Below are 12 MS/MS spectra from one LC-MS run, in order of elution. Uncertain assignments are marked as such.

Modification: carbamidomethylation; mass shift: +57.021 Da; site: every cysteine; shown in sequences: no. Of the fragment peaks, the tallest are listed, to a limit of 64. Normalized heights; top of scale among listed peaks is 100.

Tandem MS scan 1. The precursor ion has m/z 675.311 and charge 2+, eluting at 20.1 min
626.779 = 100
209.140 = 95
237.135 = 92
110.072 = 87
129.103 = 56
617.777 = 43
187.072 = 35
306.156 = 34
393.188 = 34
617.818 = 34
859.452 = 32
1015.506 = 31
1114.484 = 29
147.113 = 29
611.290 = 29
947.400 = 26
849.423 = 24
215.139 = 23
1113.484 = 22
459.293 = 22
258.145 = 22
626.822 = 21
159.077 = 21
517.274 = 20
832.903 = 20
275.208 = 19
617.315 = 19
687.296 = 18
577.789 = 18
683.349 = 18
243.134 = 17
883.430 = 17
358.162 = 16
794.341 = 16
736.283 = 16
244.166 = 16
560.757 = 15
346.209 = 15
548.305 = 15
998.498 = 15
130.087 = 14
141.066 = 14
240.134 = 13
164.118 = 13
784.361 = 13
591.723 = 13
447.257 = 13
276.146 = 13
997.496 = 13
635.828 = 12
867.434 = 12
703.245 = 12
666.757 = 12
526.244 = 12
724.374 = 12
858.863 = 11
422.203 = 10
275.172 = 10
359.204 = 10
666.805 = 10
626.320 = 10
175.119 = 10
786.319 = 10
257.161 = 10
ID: HVSS(ph)PDVTTAQK
Estimated confidence: 0.55
Other contenders: HVS(ph)SPDVTTAQK - 0.40
Species: Mus musculus; Neutral mass: 1348.607 Da
Peak annotations for the first candidate: immonium H = 110.072, y1-H2O = 129.103, y1-NH3 = 130.087, y1 = 147.113, a2 = 209.140, b2 = 237.135, y2-H2O = 257.161, y2-NH3 = 258.145, y2 = 275.172, b3-H2O = 306.156, y3 = 346.209, b4-H3PO4 = 393.188, y4 = 447.257, y5 = 548.305, precursor-H3PO4++ = 626.320, b6 = 703.245, y8 = 859.452, y10-H3PO4 = 1015.506, y10 = 1113.484, y10 isotope = 1114.484

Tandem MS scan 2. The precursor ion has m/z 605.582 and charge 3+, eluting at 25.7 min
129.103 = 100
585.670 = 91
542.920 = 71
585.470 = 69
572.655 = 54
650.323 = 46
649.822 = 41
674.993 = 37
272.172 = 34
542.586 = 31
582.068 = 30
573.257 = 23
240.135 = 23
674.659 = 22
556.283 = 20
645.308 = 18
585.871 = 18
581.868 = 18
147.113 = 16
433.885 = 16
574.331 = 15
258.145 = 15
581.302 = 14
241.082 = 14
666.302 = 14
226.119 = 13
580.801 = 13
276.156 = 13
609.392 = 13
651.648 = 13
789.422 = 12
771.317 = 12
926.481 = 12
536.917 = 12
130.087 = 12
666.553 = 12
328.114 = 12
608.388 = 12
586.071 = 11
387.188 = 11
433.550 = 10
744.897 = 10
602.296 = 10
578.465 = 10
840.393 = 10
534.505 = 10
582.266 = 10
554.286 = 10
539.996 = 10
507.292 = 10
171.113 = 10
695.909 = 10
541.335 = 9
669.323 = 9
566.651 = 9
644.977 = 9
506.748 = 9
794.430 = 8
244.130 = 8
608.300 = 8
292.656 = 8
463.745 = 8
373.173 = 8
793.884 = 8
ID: (pyro)-QESCS(ph)PHHSQGLTQR
Estimated confidence: 0.90
Calculated monoisotopic mass: 1813.7203 Da; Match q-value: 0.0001; Species: Mus musculus; Neutral mass: 1813.724 Da; Residues whose order the peaks leave open: Q1-E2, C4-S5, P6-H7, S9-Q10, G11-R15
Peak annotations: b2 = 241.082, b3 = 328.114, y8++ = 463.745, y5 = 574.331, y10++ = 580.801, y10++ isotope = 581.302, y7 = 789.422, y8 = 926.481

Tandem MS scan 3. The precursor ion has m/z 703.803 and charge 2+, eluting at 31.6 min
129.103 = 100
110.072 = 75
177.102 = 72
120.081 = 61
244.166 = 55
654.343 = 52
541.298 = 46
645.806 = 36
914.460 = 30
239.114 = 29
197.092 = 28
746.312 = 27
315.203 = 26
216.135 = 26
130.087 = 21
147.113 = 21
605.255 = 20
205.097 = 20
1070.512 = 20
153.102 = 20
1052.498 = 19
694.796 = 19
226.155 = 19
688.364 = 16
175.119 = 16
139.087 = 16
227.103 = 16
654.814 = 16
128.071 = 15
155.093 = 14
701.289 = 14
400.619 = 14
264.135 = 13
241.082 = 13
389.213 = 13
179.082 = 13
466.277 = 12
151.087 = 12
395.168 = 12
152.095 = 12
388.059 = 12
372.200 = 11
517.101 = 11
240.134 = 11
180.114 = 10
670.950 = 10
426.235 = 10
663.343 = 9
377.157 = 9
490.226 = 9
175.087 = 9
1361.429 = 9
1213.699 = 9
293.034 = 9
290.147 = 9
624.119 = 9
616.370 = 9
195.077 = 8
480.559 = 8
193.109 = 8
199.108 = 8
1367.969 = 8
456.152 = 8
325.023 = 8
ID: HTSS(ph)PEVVAEDR
Estimated confidence: 0.55
Other contenders: HTS(ph)SPEVVAEDR - 0.40
Species: Mus musculus; Neutral mass: 1405.591 Da
Peak annotations for the first candidate: immonium H = 110.072, y1 = 175.119, b2 = 239.114, y2 = 290.147, b4-H3PO4 = 395.168, y4 = 490.226, precursor-H3PO4++ = 654.814, y6 = 688.364, precursor-H2O++ = 694.796, y8 = 914.460, y10-H3PO4 = 1070.512

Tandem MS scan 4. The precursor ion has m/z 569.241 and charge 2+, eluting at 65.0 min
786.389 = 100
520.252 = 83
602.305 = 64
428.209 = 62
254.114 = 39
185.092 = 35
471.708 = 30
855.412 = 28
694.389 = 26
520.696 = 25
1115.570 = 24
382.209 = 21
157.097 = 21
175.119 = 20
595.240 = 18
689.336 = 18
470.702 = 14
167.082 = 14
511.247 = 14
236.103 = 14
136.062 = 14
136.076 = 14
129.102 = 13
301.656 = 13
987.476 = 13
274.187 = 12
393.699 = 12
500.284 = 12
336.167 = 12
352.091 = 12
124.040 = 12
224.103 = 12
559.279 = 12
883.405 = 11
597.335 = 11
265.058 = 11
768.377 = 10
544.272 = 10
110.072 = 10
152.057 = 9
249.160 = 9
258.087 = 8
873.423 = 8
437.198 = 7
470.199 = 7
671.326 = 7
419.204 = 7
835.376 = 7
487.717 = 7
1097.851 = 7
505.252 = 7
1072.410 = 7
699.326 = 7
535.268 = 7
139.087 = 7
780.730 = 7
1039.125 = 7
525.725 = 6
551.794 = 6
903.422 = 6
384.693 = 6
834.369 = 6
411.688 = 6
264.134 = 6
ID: SPS(ph)PSPGSWR
Estimated confidence: 0.95
Calculated monoisotopic mass: 1136.4652 Da; Species: Mus musculus; Neutral mass: 1136.467 Da; Residues whose order the peaks leave open: G7-W9
Peak annotations: a2 = 157.097, b2-H2O = 167.082, y1 = 175.119, b2 = 185.092, b3-H3PO4 = 254.114, int PS(ph) = 265.058, y5++ = 301.656, y6-H2O++ = 336.167, b3 = 352.091, y7-H2O++ = 384.693, y7++ = 393.699, y8-H3PO4++ = 428.209, y4 = 505.252, precursor-H3PO4++ = 520.252, y9++ = 525.725, y5 = 602.305, y6-H2O = 671.326, y6 = 689.336, y7-H2O = 768.377, y7 = 786.389, y8-H3PO4 = 855.412

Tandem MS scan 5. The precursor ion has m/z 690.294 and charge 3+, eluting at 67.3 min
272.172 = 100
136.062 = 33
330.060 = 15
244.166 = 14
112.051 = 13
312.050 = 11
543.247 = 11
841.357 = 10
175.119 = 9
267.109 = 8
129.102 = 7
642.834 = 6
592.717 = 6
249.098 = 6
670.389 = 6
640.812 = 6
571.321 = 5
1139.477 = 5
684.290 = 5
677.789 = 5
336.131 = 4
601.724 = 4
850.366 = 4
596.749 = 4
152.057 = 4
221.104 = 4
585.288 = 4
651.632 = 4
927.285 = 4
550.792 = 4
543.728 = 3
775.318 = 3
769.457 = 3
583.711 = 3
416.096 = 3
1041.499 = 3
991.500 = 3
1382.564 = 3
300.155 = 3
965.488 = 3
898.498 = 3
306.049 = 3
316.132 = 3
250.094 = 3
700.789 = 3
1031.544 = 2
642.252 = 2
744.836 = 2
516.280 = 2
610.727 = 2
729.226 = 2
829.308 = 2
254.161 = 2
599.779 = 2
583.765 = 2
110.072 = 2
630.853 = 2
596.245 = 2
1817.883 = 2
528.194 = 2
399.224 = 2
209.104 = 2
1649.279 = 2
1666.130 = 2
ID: EHS(ph)PS(ph)ESEKEVVIADPR
Estimated confidence: 0.70
Other contenders: EHS(ph)PSES(ph)EKEVVIADPR - 0.25
Species: Mus musculus; Neutral mass: 2067.860 Da
Peak annotations for the first candidate: immonium H = 110.072, y1 = 175.119, b2-H2O = 249.098, y2-H2O = 254.161, b2 = 267.109, y2 = 272.172, int IAD = 300.155, b3-H3PO4 = 336.131, int VIAD = 399.224, b3-H2O = 416.096, y5 = 571.321, b10-H3PO4++ = 601.724, y6 = 670.389, precursor-H2O+++ = 684.290, b12-H3PO4++ = 700.789, b6-H3PO4 = 729.226, y7 = 769.457, b15-H3PO4++ = 850.366, y8 = 898.498

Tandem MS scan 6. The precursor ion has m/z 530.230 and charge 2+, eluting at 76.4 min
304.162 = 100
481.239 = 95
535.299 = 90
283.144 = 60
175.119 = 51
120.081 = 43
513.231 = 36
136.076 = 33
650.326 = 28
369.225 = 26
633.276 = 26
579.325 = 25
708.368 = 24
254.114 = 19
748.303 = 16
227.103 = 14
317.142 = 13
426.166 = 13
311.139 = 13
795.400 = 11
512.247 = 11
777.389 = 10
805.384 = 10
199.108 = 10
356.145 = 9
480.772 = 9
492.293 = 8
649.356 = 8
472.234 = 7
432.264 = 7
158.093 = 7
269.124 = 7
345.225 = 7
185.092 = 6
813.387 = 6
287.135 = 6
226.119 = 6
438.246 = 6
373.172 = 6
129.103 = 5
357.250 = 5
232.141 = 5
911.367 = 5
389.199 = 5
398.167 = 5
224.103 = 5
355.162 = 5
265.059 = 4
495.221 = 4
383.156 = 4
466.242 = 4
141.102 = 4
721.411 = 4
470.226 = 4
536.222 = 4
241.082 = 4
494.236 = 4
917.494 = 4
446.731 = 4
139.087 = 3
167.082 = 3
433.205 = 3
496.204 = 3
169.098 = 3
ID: S(ph)PSESFIGR
Estimated confidence: 0.98
Calculated monoisotopic mass: 1058.4434 Da; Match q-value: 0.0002; Species: Mus musculus; Neutral mass: 1058.445 Da; Residues whose order the peaks leave open: none
Peak annotations: immonium F = 120.081, y1-NH3 = 158.093, b2-H3PO4 = 167.082, y1 = 175.119, y2 = 232.141, b3-H3PO4 = 254.114, b2 = 265.059, y3 = 345.225, b4-H3PO4 = 383.156, y7-H2O++ = 389.199, y8++ = 446.731, precursor-H3PO4++ = 481.239, y4 = 492.293, y5 = 579.325, y6 = 708.368, y7-H2O = 777.389, y7 = 795.400

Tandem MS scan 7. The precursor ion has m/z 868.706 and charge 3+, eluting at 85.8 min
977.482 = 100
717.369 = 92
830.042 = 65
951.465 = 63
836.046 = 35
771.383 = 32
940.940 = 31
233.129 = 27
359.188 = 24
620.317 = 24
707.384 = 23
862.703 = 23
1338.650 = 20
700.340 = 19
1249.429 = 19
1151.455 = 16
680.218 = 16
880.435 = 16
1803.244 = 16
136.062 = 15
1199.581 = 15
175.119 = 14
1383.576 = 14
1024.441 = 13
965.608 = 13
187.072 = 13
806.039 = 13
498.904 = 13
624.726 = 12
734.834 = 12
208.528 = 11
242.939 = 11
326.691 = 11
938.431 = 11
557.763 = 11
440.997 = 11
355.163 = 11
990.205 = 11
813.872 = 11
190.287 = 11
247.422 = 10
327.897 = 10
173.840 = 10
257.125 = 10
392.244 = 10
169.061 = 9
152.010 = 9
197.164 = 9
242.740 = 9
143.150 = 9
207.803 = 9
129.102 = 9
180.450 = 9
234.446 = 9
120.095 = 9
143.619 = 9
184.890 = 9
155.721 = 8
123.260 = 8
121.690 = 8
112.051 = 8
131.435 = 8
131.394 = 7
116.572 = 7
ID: QGAGENS(ph)PCREPYTPYPPGYQR
Estimated confidence: 0.90
Calculated monoisotopic mass: 2603.0901 Da; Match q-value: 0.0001; Species: Mus musculus; Neutral mass: 2603.096 Da; Residues whose order the peaks leave open: Q1-A3, G4-N6, P8-E11, P12-T14, P18-Q21
Peak annotations: b2-NH3 = 169.061, y1 = 175.119, int GE = 187.072, b3 = 257.125, y6++ = 359.188, y5 = 620.317, b11-H2O++ = 624.726, y6-NH3 = 700.340, y6 = 717.369, precursor-H3PO4+++ = 836.046, precursor-H2O+++ = 862.703, y7 = 880.435, y15++ = 940.940, y8 = 977.482, y16++ = 1024.441, b11-NH3 = 1249.429, y11 = 1338.650

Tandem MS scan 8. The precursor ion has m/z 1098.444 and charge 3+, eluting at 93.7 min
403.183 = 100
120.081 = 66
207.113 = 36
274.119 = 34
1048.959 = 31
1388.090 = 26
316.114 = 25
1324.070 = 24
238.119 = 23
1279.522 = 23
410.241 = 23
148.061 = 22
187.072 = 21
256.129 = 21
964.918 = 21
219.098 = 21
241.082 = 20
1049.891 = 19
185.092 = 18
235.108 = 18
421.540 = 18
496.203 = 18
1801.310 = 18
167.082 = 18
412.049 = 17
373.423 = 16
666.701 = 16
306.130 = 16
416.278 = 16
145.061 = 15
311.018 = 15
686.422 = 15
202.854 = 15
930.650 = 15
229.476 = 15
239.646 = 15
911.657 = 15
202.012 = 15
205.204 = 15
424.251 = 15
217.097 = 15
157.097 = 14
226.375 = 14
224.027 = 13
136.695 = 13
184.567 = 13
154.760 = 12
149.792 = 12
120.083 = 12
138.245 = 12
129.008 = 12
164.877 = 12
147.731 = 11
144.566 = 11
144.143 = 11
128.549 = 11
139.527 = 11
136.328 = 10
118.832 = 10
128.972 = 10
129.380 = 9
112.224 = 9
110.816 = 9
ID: FSGEEGEIEDDESGTENREEKDS(ph)LQPSAE
Estimated confidence: 0.45
Other contenders: FSGEEGEIEDDES(ph)GTENREEKDSLQPSAE - 0.30; FSGEEGEIEDDESGT(ph)ENREEKDSLQPSAE - 0.15
Species: Mus musculus; Neutral mass: 3292.310 Da
Peak annotations for the first candidate: immonium F = 120.081, y1 = 148.061, a2 = 207.113, b2-H2O = 217.097, y2 = 219.098, b2 = 235.108, int PSA-H2O = 238.119, int PSA = 256.129, b3-H2O = 274.119, y3 = 306.130, int GEE = 316.114, y4 = 403.183, y22++ = 1279.522, y25-H3PO4++ = 1388.090

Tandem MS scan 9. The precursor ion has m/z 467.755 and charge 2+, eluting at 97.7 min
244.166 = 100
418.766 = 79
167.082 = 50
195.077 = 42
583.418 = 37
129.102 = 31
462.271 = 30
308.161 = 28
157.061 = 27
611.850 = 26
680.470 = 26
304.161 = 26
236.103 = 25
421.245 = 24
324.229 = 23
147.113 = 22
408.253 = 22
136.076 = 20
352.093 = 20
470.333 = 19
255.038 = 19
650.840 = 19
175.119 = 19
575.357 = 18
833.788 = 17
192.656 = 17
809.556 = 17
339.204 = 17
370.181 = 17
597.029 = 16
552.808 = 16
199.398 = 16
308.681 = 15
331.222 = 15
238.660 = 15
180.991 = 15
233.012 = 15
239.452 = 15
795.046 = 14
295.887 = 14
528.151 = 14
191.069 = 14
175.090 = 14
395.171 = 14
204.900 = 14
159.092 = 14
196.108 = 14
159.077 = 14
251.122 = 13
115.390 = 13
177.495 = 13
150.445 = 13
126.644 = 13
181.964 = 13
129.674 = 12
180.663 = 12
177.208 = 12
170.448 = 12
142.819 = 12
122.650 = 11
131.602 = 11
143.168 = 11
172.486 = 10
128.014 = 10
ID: SS(ph)PIILPK
Estimated confidence: 0.65
Other contenders: S(ph)SPIILPK - 0.30
Species: Mus musculus; Neutral mass: 933.495 Da
Peak annotations for the first candidate: y1-H2O = 129.102, y1 = 147.113, b2-H3PO4 = 157.061, y2 = 244.166, b2 = 255.038, int PII = 324.229, b3 = 352.093, precursor-H3PO4++ = 418.766, y4 = 470.333, y5 = 583.418, y6 = 680.470

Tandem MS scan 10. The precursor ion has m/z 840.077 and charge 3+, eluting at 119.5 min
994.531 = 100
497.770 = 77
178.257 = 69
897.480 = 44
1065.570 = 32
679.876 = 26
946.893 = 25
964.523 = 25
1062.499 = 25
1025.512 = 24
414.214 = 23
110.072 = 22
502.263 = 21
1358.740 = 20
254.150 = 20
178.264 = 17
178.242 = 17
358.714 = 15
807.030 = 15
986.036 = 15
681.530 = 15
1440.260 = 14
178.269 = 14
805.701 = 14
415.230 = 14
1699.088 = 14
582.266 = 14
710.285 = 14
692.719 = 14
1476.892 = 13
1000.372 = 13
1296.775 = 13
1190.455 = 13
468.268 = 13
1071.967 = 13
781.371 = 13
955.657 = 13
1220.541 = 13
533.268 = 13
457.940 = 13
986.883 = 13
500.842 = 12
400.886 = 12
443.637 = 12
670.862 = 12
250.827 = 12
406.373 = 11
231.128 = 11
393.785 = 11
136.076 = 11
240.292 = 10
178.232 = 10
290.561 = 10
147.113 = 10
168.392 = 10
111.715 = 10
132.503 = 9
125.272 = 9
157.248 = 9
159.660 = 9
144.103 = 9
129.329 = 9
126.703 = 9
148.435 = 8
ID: LSAVS(ph)SRPTT(ph)PPVAPPQAVSGPNK
Estimated confidence: 0.30
Other contenders: LSAVSS(ph)RPTT(ph)PPVAPPQAVSGPNK - 0.20; LSAVS(ph)S(ph)RPTTPPVAPPQAVSGPNK - 0.10; LSAVS(ph)SRPT(ph)TPPVAPPQAVSGPNK - 0.10
Neutral mass: 2517.209 Da
Peak annotations for the first candidate: y1 = 147.113, b3-H2O = 254.150, y4 = 415.230, y10++ = 497.770, y5 = 502.263, y14++ = 679.876, y9 = 897.480, y10 = 994.531, y20-H3PO4++ = 1025.512, b10-H3PO4 = 1062.499, y11 = 1065.570, y14 = 1358.740

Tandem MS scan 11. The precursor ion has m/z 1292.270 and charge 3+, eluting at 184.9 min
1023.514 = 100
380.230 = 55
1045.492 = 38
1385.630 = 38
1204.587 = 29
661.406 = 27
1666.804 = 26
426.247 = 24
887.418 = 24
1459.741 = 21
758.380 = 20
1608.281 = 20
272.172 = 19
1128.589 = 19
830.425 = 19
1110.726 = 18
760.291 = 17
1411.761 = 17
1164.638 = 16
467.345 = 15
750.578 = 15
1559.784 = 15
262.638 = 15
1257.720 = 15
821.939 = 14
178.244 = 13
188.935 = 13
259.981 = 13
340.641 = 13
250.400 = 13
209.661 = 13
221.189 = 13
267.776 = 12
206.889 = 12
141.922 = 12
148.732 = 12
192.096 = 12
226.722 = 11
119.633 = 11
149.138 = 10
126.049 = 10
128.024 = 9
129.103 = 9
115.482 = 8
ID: EGGSACVGAAPDSPS(ph)PVPLPPGKPALPGADGTPFGCPPGR
Estimated confidence: 0.25
Other contenders: EGGSACVGAAPDS(ph)PSPVPLPPGKPALPGADGTPFGCPPGR - 0.25; EGGS(ph)ACVGAAPDSPSPVPLPPGKPALPGADGTPFGCPPGR - 0.10
Neutral mass: 3873.788 Da
Peak annotations for the first candidate: int PPGK = 380.230, y4 = 426.247, y8 = 887.418, y21++ = 1023.514, y10 = 1045.492, y23++ = 1128.589, y14 = 1385.630, y17 = 1666.804

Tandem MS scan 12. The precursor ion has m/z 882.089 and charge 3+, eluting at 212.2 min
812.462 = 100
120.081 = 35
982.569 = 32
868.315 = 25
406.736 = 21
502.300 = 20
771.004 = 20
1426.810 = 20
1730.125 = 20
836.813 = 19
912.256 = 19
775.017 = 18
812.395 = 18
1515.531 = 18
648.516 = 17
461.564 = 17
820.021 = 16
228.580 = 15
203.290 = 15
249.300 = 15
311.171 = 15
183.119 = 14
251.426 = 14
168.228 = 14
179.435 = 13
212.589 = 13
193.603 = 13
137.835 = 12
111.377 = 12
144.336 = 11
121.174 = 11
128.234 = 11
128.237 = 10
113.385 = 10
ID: NSSGVS(ph)PLYSPVSFCGIPGGVLQNK
Estimated confidence: 0.20
Other contenders: NSSGVSPLYS(ph)PVSFCGIPGGVLQNK - 0.15; NSSGVSPLYSPVS(ph)FCGIPGGVLQNK - 0.05; NSSGVSPLY(ph)SPVSFCGIPGGVLQNK - 0.05
Neutral mass: 2643.245 Da
Peak annotations for the first candidate: immonium F = 120.081, int PGGV = 311.171, y8++ = 406.736, y4 = 502.300, y8 = 812.462, y10 = 982.569

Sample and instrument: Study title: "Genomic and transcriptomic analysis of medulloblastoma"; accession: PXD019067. The sample was sourced from Mus musculus. Conditions of this sample: material: cerebellar neural progenitor cells (primary culture); extract: phosphopeptides. Digestion enzyme: trypsin. MS/MS acquired on LTQ Orbitrap Elite.